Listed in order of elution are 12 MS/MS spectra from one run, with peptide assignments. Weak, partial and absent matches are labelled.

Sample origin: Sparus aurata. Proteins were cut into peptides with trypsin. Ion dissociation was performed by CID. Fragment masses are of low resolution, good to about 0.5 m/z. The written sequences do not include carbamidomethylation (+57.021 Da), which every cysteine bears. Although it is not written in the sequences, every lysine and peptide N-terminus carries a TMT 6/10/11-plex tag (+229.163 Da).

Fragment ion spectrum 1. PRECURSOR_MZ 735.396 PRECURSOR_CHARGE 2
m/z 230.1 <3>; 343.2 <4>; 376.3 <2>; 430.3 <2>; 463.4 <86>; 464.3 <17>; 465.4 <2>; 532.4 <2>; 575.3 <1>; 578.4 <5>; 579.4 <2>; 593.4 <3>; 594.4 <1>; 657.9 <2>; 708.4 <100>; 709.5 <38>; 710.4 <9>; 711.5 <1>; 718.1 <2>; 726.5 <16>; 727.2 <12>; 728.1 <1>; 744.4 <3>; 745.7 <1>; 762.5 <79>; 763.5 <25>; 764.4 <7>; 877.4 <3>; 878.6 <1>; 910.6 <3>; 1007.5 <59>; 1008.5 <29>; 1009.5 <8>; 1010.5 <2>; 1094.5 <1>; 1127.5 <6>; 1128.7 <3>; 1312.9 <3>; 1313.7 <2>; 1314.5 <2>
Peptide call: LSYDPSN[+0.9840]SK
Chance of being right: 0.99
Interpreted peaks:
mz,ion
708.4,b4
463.4,y2
762.5,y5
1007.5,b7
709.5,b4+i
1008.5,b7+i
763.5,y5+i
464.3,y2+i
726.5,p-H2O^2
727.2,p-NH3^2
1127.5,y8
578.4,y3
343.2,b1
593.4,b3
744.4,y5-H2O
877.4,y6
1128.7,y8+i
376.3,y1
430.3,b2
579.4,y3+i
594.4,b3+i
1094.5,b8
575.3,b3-H2O

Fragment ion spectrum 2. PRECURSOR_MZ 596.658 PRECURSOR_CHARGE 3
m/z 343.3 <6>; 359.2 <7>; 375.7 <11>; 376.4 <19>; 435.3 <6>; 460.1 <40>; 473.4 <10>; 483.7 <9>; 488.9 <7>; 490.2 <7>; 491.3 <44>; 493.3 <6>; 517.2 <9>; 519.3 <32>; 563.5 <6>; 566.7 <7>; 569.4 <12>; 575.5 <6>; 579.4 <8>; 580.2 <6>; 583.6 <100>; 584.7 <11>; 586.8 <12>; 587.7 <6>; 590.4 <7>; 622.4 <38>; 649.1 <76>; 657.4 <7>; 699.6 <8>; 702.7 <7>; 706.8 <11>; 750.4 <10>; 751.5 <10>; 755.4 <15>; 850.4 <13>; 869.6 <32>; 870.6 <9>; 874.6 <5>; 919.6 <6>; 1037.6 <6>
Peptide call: EPISVNPAQ[+0.9840]MDK
Chance of being right: 0.95
Interpreted peaks:
mz,ion
583.6,b9^2
649.1,b10^2
491.3,y2
460.1,y6^2
622.4,y3
519.3,b8^2
869.6,b6
376.4,y1
755.4,b5
569.4,b3
751.5,y4
473.4,y2-H2O
517.2,y7^2
483.7,b7^2
870.6,b6+i
359.2,b1
919.6,y6
435.3,b6^2
1037.6,b8

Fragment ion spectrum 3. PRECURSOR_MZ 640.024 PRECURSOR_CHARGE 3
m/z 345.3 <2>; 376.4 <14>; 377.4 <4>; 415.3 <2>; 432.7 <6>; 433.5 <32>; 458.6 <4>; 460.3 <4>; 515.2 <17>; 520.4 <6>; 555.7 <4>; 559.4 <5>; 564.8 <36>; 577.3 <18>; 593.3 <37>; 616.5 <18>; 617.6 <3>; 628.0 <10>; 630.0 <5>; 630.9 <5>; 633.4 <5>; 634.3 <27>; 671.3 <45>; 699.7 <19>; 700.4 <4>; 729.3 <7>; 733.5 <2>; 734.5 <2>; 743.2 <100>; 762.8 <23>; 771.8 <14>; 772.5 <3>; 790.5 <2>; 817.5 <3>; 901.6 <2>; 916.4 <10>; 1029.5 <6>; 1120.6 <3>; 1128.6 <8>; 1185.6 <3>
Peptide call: TDN[+0.9840]GNALLVGVGGSGK
Chance of being right: 0.75
Next best: TDNGN[+0.9840]ALLVGVGGSGK (0.20)
Interpreted peaks, taking the likeliest candidate:
mz,ion
743.2,b14^2
671.3,b12^2
593.3,b10^2
564.8,b9^2
433.5,y2
762.8,b15-H2O^2
699.7,b13^2
616.5,y5-H2O
577.3,y4
515.2,b8^2
771.8,b15^2
376.4,y1
916.4,b7
1128.6,b9
520.4,y3
1029.5,b8
559.4,y4-H2O
377.4,y1+i
1185.6,b10
617.6,y5-H2O+i
790.5,y7
415.3,y2-H2O
734.5,b14-H2O^2
733.5,y6

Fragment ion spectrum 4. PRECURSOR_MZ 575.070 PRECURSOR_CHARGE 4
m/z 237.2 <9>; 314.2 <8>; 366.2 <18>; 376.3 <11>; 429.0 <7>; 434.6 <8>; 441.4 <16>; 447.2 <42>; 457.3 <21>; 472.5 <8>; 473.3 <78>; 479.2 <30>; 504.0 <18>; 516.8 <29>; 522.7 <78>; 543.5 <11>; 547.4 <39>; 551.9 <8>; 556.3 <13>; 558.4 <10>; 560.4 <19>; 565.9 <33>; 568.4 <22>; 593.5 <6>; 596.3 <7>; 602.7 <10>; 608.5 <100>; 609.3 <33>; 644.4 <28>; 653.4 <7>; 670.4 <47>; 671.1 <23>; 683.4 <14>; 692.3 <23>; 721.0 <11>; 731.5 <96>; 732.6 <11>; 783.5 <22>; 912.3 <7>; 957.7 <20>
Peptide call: MGLISPEPDTLGPQASPK with an M+1 precursor
Chance of being right: 0.90
Interpreted peaks:
mz,ion
731.5,b5
473.3,y2
670.4,y11^2
644.4,b4
692.3,b11^2
783.5,y13^2
457.3,y7^2
560.4,y3
683.4,b11-H2O^2
732.6,b5+i
721.0,b12^2
376.3,y1
237.2,y2^2
429.0,y6^2

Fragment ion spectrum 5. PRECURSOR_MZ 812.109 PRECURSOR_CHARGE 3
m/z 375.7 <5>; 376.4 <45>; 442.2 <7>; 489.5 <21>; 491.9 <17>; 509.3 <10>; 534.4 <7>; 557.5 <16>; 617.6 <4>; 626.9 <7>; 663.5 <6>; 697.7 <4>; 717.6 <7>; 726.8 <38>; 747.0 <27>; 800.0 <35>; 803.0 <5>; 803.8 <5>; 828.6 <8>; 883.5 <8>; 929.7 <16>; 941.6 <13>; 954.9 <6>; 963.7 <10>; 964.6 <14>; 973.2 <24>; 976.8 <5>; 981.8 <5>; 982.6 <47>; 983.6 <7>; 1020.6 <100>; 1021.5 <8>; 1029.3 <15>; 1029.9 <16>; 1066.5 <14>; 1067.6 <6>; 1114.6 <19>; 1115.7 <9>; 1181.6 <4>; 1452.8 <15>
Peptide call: QSPIDIVPN[+0.9840]EAVYDSSLK
Chance of being right: 0.55
Next best: QSPIDIVPNEAVYDSSLK with an M+1 precursor (0.30)
Interpreted peaks, taking the likeliest candidate:
mz,ion
982.6,b7
376.4,y1
726.8,y11^2
489.5,y2
491.9,b7^2
1029.9,b17^2 or y17-H2O^2
1452.8,y11
964.6,b7-H2O or b16-H2O^2
941.6,y6
883.5,b6
983.6,b7+i
663.5,y4

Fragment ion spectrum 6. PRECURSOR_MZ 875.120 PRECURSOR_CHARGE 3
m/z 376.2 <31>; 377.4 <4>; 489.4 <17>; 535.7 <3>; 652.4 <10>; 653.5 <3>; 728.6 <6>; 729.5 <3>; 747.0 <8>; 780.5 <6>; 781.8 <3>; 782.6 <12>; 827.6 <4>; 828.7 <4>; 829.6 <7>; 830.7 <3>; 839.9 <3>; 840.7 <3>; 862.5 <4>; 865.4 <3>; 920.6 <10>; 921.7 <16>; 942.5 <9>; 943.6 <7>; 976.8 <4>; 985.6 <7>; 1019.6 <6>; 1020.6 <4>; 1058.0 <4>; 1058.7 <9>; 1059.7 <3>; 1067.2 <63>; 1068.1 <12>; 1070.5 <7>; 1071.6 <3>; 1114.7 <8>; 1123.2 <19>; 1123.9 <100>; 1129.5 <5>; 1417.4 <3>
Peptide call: VN[+0.9840]GNTILGASGDYADYQYLK with an M+2 precursor
Chance of being right: 0.75
Next best: VNGN[+0.9840]TILGASGDYADYQYLK with an M+2 precursor (0.15)
Interpreted peaks, taking the likeliest candidate:
mz,ion
1123.9,b19^2
1067.2,b18^2
376.2,y1
489.4,y2
921.7,b16^2
782.6,b14^2
652.4,y3
1058.7,y6
942.5,b7
1114.7,b19-H2O^2
747.0,b13^2
985.6,b17^2
829.6,b6
1070.5,b9
780.5,y4
1129.5,y7
377.4,y1+i
1058.0,b18-H2O^2
830.7,b6+i
839.9,b15^2
1059.7,y6+i
653.5,y3+i
1071.6,b9+i

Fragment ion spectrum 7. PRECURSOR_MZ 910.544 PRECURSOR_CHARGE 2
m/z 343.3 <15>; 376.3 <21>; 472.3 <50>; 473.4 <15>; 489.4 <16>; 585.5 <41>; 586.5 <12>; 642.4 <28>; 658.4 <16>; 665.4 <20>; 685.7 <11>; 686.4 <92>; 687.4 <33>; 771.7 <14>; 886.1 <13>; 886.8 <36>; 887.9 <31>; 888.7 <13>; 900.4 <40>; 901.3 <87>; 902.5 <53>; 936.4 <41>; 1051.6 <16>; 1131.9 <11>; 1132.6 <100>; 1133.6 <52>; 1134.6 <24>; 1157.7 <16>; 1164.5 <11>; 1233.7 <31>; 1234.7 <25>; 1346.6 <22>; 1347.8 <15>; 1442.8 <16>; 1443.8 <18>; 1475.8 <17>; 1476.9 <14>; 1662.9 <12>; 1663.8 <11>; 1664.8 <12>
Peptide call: LELTPMNTSLLK with an M+2 precursor
Chance of being right: 0.99
Interpreted peaks:
mz,ion
1132.6,y8
686.4,b4
901.3,p-NH3^2
1133.6,y8+i
472.3,b2
585.5,b3
900.4,p-H2O^2
687.4,b4+i
1233.7,y9
1234.7,y9+i
1346.6,y10
376.3,y1
1443.8,b11+i
1475.8,y11
1442.8,b11
658.4,a4
489.4,y2
343.3,b1
1347.8,y10+i
473.4,b2+i
1476.9,y11+i
586.5,b3+i

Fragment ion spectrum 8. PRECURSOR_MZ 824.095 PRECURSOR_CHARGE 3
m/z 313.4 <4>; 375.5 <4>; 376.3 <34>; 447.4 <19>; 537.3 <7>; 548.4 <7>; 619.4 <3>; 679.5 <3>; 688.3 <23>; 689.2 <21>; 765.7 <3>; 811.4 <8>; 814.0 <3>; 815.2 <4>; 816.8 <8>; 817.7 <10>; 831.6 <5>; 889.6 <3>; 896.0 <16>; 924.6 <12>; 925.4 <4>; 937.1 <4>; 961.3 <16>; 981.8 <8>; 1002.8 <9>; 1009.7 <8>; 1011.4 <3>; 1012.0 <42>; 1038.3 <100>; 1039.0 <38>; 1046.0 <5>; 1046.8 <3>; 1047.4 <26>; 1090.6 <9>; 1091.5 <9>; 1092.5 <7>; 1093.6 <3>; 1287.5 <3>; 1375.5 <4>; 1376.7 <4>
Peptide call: LNPATGLIDYDQMEMTAK with an M+1 precursor
Chance of being right: 0.90
Interpreted peaks:
mz,ion
1012.0,b16^2
1039.0,b17-H2O^2
376.3,y1
1047.4,b17^2
447.4,y2
896.0,b14^2
961.3,b15^2
817.7,p-H2O^3
981.8,a8
1009.7,b8
537.3,b3-NH3
548.4,y3
831.6,b13^2
679.5,y4

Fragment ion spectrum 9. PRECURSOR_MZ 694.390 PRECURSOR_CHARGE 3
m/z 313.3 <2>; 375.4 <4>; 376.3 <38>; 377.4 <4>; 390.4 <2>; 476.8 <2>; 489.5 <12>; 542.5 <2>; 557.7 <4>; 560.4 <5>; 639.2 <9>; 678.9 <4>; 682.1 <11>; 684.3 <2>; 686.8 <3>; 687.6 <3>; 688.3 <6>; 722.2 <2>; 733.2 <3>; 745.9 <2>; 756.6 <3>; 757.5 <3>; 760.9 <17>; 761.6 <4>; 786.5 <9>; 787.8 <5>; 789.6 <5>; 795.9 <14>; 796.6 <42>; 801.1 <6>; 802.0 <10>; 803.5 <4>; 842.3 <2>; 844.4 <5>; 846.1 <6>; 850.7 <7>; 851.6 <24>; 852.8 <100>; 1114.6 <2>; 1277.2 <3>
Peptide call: GIPFDLELYNEALK with an M+1 precursor
Chance of being right: 0.80
Interpreted peaks:
mz,ion
852.8,b13^2
796.6,b12^2
376.3,y1
760.9,b11^2
489.5,y2
786.5,y5-NH3
639.2,b9^2
560.4,y3
377.4,y1+i
803.5,y5
687.6,b10-H2O^2
542.5,y3-H2O
1114.6,b8

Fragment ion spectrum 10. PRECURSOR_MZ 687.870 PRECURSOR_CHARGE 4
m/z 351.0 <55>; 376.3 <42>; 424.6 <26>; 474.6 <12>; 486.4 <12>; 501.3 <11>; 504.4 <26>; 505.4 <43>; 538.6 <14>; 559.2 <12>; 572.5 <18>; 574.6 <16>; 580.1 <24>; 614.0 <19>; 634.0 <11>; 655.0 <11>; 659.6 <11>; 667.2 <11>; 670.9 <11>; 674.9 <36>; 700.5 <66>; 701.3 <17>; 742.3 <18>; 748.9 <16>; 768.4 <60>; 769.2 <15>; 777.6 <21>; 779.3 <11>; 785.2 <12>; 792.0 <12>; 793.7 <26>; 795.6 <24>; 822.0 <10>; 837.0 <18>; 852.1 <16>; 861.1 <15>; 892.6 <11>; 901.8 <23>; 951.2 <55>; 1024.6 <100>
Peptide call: GGSEPETTGIQLWSEVFPVQK with an M+1 precursor
Chance of being right: 0.90
Interpreted peaks:
mz,ion
1024.6,b17^2
700.5,y4
768.4,b6-H2O
351.0,y4^2
951.2,b16^2
376.3,y1
674.9,y9^2
504.4,y2
793.7,b13^2
580.1,b10^2
795.6,y11^2
901.8,b15^2
837.0,b14^2
701.3,y4+i
852.1,y12^2
769.2,b6-H2O+i
486.4,y2-H2O
892.6,b15-H2O^2

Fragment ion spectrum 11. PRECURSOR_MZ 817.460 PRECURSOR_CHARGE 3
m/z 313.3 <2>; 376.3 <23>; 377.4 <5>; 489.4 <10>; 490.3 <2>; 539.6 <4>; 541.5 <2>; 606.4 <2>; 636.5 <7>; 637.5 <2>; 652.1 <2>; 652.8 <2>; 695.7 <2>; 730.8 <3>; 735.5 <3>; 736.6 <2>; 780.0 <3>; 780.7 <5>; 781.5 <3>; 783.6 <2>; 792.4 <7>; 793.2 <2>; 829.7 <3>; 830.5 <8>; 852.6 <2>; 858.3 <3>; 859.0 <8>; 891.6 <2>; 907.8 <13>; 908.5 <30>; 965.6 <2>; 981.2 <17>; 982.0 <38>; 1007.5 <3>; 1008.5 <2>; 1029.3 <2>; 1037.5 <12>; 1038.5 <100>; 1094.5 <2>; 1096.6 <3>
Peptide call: SFGEAASQPDGLAVVGVFLK
Chance of being right: 0.90
Interpreted peaks:
mz,ion
1038.5,b19^2
908.5,b17^2
376.3,y1
981.2,b18^2
489.4,y2
636.5,y3
377.4,y1+i
1007.5,b8
735.5,y4
730.8,b13^2
637.5,y3+i
490.3,y2+i
1008.5,b8+i
891.6,y6

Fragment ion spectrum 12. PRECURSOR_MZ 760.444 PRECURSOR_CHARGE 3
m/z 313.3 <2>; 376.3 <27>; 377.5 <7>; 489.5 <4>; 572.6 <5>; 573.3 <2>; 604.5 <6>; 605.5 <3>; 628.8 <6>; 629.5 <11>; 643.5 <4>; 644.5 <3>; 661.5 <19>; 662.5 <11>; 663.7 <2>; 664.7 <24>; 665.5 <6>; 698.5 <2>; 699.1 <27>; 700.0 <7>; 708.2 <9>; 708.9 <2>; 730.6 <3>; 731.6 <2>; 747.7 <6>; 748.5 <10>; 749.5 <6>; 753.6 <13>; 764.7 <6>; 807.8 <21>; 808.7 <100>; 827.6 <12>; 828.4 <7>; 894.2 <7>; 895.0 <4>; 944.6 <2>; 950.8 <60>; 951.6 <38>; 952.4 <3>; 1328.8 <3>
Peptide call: HIRLLPLAWNTENGGK with an M+2 precursor
Chance of being right: 0.65
Next best: ITIYSYKSNFVEK (0.05)
Interpreted peaks, taking the likeliest candidate:
mz,ion
376.3,y1
708.2,y11^2
377.5,y1+i
604.5,y4
572.6,b8^2
605.5,y4+i